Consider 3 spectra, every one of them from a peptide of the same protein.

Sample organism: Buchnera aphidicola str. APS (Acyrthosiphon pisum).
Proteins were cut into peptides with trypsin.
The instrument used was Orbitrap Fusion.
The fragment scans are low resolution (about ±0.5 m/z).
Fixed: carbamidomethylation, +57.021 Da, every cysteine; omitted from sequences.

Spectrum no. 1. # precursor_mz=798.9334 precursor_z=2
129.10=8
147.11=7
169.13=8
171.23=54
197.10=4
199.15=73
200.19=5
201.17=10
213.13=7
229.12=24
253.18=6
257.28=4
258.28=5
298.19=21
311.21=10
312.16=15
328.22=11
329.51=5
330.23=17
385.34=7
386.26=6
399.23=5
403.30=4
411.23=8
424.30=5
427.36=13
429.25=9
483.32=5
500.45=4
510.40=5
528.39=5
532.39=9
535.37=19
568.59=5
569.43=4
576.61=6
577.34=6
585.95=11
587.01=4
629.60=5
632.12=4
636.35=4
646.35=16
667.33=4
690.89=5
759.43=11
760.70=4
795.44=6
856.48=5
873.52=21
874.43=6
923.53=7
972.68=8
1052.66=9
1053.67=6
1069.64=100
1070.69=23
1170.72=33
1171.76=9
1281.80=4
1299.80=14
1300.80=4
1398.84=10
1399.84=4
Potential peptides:
#1 VVVETPVNLNEQQK | high
Fragment assignments:
- 129.10: y1-H2O+
- 147.11: y1+
- 171.23: a2+
- 199.15: b2+
- 257.28: y2-H2O+
- 258.28: y2-NH3+
- 298.19: b3+
- 385.34: y3-H2O+
- 403.30: y3+
- 427.36: b4+
- 500.45: a5+
- 510.40: b5-H2O+
- 528.39: b5+
- 532.39: y4+
- 535.37: y9++
- 585.95: y10++
- 646.35: y5+
- 759.43: y6+
- 856.48: y7-NH3+
- 873.52: y7+
- 874.43: y7+ 13C
- 972.68: y8+
- 1052.66: y9-NH3+
- 1053.67: y9-NH3+ 13C
- 1069.64: y9+
- 1070.69: y9+ 13C
- 1170.72: y10+
- 1171.76: y10+ 13C
- 1281.80: y11-H2O+
- 1299.80: y11+
- 1300.80: y11+ 13C
- 1398.84: y12+
- 1399.84: y12+ 13C

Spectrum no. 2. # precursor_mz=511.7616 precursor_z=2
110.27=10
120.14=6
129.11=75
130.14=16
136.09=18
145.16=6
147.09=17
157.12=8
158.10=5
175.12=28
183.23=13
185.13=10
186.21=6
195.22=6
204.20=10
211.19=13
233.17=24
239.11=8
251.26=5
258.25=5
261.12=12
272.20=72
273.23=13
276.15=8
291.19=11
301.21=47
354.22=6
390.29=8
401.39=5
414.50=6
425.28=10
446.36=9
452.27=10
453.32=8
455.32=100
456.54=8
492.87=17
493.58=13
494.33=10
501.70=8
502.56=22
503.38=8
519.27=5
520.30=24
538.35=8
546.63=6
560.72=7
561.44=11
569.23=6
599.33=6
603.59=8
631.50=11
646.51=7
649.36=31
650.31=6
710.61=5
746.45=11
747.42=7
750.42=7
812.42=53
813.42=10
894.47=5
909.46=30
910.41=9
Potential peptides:
#1 IPYETQSGK | high
Fragment assignments:
- 129.11: y1-H2O+
- 136.09: Imm-Y
- 147.09: y1+
- 183.23: a2+
- 204.20: y2+
- 211.19: b2+
- 291.19: y3+
- 455.32: y8++
- 520.30: y5+
- 649.36: y6+
- 650.31: y6+ 13C
- 812.42: y7+
- 813.42: y7+ 13C
- 909.46: y8+
- 910.41: y8+ 13C

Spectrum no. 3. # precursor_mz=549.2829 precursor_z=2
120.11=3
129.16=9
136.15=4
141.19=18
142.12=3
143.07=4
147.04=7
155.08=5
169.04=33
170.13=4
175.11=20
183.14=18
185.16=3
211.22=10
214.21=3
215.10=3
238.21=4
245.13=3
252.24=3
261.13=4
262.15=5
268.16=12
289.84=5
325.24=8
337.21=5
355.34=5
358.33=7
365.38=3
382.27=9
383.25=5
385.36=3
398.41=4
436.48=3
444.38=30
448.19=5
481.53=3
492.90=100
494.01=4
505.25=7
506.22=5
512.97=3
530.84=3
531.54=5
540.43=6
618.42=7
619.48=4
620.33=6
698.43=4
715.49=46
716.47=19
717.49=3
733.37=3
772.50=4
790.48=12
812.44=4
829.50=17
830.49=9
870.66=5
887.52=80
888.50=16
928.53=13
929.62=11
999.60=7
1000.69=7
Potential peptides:
#1 IPPGLDTNDR | high
Fragment assignments:
- 175.11: y1+
- 183.14: a2+
- 211.22: b2+
- 337.21: a4+
- 365.38: b4+
- 444.38: y8++
- 492.90: y9++
- 505.25: y4+
- 620.33: y5+
- 733.37: y6+
- 772.50: y7-H2O+
- 790.48: y7+ or b8-H2O+
- 887.52: y8+
- 888.50: y8+ 13C

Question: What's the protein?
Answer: Chaperone protein DnaJ (dnaJ, O32465).

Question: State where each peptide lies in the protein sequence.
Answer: IPPGLDTNDR (217-226), IPYETQSGK (294-302), VVVETPVNLNEQQK (326-339).

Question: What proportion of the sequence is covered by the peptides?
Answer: They cover 9% of the protein, 33 of its 377 residues.